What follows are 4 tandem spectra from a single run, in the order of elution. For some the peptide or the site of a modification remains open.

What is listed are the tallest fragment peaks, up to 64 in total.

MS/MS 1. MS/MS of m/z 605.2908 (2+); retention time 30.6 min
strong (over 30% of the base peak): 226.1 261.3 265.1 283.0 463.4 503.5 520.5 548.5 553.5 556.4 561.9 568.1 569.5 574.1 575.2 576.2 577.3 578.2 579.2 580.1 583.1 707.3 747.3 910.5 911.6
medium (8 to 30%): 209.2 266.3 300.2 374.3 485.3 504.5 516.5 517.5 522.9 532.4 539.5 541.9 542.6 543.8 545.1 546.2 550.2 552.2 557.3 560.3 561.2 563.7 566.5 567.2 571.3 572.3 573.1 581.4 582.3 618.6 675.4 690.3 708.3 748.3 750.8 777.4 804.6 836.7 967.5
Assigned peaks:
* 261.3 = y(2) +NK
* 374.3 = y(3) +I
* 503.5 = y(4) +E
* 618.6 = y(5) +D
* 747.3 = y(6) +E
* 910.5 = y(7) +Y
* 300.2 = b(2) +[+57.0215]-NK
* 463.4 = b(3) +Y
* 707.3 = b(5) +ED
* 504.5 = y(4) isotope
* 708.3 = b(5) isotope
* 748.3 = y(6) isotope
* 911.6 = y(7) isotope
Candidate: [+57.0215]-NKYEDEINK
Reliability: 0.65
Next best: NK[+57.0215]YEDEINK, 0.10
Same sequence; the site is what is uncertain.

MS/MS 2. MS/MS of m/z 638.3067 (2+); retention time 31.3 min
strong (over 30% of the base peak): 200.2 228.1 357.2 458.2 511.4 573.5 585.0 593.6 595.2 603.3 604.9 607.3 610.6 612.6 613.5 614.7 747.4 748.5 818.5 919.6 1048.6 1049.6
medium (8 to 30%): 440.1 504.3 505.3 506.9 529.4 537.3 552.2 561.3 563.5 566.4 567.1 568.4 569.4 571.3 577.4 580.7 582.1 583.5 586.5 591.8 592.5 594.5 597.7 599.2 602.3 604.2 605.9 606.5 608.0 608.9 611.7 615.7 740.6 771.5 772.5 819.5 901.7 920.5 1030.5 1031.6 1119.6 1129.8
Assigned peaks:
* 504.3 = y(4)
* 747.4 = y(6) +NE
* 818.5 = y(7) +A
* 919.6 = y(8) +T
* 1048.6 = y(9) +E
* 1119.6 = y(10) +A
* 228.1 = b(2) +[+57.0215]-VA
* 357.2 = b(3) +E
* 458.2 = b(4) +T
* 529.4 = b(5) +A
* 772.5 = b(7) +NE
* 1030.5 = b(9) +EE
* 440.1 = b(4)-H2O
* 511.4 = b(5)-H2O
* 200.2 = a(2)
* 819.5 = y(7) isotope
* 920.5 = y(8) isotope
* 1049.6 = y(9) isotope
Candidate: [+57.0215]-VAETANEEEVK
Reliability: 0.85
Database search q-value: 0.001
Taxon: Homo sapiens

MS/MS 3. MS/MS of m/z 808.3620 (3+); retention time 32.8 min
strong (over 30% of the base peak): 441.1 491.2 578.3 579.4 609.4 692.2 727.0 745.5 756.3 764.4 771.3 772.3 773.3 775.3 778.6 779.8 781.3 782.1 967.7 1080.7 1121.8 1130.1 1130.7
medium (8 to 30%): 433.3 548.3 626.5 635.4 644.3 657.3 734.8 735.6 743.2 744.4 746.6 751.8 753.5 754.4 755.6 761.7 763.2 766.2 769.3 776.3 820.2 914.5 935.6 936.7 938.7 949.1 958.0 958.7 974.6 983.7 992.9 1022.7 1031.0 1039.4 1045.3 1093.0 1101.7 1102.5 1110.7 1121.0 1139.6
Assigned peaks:
* 491.2 = y(5)
* 578.3 = y(6) +S
* 935.6 = y(9) +QTQ
* 1022.7 = y(10) +S
* 657.3 = y(13)++ +GSM[+15.9949]
* 743.2 = y(15)++ +GD
* 441.1 = b(4)
* 609.4 = b(6) +PA
* 753.5 = b(8) +SG
* 914.5 = b(19)-H2O++
* 1130.1 = b(24)-H2O++
Candidate: [+57.0215]-APNTPASGANGDGSM[+15.9949]SQTQSGSTVK
Reliability: 0.40

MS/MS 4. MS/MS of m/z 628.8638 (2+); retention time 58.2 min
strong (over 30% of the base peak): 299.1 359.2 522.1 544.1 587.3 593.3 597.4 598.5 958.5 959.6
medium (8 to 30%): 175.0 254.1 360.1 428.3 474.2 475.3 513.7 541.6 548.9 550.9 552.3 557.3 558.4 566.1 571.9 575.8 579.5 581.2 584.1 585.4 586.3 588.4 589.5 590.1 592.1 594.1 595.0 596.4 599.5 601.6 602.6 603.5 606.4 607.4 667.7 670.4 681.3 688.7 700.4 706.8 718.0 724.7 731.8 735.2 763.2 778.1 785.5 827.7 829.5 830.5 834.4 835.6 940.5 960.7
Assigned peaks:
* 175.0 = y(1) +R
* 359.2 = y(3) +AI
* 474.2 = y(4) +D
* 587.3 = y(5) +I
* 700.4 = y(6) +L
* 829.5 = y(7) +E
* 958.5 = y(8) +E
* 544.1 = y(9)++ +K
* 299.1 = b(2) +[+57.0215]-LK
* 428.3 = b(3) +E
* 557.3 = b(4) +E
* 670.4 = b(5) +L
* 940.5 = y(8)-H2O
* 959.6 = y(8) isotope
Candidate: [+57.0215]-LKEELIDAIR
Reliability: 0.70

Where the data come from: Organism: Homo sapiens. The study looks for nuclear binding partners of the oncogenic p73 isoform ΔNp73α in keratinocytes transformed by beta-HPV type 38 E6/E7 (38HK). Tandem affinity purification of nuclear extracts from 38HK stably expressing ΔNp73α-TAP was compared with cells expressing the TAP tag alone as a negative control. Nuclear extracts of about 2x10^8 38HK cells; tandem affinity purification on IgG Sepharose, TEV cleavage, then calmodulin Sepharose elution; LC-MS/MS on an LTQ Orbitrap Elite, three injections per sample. Sample conditions: strain: 38HK (HPV38 E6/E7-transformed keratinocytes); material: nuclear protein extract; extract: tandem affinity purification (IgG then calmodulin). Enzyme: trypsin. Setup: LTQ Orbitrap Elite, CID. Expect fragment mass errors of up to 0.5 m/z.